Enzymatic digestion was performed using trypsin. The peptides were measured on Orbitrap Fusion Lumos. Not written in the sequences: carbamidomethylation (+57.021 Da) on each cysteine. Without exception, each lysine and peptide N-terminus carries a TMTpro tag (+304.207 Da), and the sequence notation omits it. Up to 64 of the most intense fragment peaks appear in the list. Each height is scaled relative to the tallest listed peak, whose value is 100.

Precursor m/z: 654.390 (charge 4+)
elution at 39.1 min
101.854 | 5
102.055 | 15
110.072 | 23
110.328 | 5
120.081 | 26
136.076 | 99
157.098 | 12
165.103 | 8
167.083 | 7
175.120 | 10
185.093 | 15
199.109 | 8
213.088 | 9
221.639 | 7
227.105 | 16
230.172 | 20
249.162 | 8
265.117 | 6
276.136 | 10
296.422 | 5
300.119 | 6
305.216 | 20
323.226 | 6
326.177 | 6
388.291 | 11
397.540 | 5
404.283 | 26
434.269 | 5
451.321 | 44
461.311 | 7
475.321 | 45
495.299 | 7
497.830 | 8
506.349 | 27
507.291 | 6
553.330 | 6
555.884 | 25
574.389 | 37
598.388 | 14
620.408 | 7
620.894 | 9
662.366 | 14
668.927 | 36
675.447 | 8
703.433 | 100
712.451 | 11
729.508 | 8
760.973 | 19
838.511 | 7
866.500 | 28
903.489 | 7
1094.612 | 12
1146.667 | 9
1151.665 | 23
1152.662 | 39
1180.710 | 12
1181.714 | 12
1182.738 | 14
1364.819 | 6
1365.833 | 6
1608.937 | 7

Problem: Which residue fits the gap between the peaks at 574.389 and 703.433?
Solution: The gap is 129.044, which matches glutamate (E), residue mass 129.043.

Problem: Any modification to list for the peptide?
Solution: Nope.

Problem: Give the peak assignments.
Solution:
m/z 451.321: y1
m/z 506.349: y3²⁺
m/z 555.884: y4²⁺
m/z 620.408: y5²⁺
m/z 668.927: y6²⁺
m/z 712.451: y7²⁺
m/z 760.973: y8²⁺
m/z 404.283: b1
m/z 475.321: b2
m/z 574.389: b3
m/z 703.433: b4
m/z 866.500: b5
m/z 1094.612: b7
m/z 497.830: y3-NH3²⁺
m/z 157.098: internal-PS-CO
m/z 167.083: internal-PS-H2O
m/z 185.093: internal-PS
m/z 199.109: internal-PE-CO
m/z 213.088: internal-DP
m/z 227.105: internal-PE
m/z 300.119: internal-DPS
m/z 102.055: imm. E
m/z 136.076: imm. Y
m/z 305.216: intact tag

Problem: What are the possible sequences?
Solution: VAVEYLDPSPEVQKK
Confidence: 0.99